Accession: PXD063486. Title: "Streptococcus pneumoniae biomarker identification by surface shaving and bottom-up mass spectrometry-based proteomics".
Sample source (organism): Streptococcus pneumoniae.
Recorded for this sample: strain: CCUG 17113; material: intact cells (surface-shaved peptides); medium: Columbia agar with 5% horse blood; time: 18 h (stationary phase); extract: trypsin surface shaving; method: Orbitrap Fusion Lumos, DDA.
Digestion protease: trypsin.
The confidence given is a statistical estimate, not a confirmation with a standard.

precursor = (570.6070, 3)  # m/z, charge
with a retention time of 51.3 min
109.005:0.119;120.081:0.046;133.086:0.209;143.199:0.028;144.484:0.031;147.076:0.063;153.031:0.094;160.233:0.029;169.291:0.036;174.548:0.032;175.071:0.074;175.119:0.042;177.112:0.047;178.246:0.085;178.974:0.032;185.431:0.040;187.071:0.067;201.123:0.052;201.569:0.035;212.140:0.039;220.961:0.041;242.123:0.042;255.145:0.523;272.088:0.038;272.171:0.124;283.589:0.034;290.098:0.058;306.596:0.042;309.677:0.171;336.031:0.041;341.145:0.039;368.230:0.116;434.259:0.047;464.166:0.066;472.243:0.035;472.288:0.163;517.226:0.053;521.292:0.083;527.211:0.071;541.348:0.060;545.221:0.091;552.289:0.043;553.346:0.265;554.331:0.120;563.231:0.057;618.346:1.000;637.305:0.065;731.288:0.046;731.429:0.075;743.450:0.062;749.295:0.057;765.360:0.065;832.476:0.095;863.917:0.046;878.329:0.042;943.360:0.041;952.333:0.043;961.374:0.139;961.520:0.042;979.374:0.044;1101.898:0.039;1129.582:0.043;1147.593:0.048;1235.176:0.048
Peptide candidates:
  SSDSSVGEETLPSSSLK (0.99)
Calculated monoisotopic mass: 1708.8003 Da | Error: -0.7 ppm | Explained intensity: 44% | Bonds covered: 10 of 16 | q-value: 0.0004 | Neutral mass: 1708.799 Da | Residues the ladder does not order: G7-E8, S14-K17
Annotated peaks:
618.346,y6
309.677,y6++
961.374,b10-H2O
832.476,y8
545.221,b6-H2O
521.292,y5
731.429,y7
175.071,b2
187.071,GE internal
464.166,b5
147.076,a2
290.098,b3
563.231,b6
749.295,b8
201.123,SL internal
1147.593,y11
434.259,y4
731.288,b8-H2O
1129.582,y11-H2O
961.520,y9
878.329,b9
272.088,b3-H2O
472.243,PSSSL internal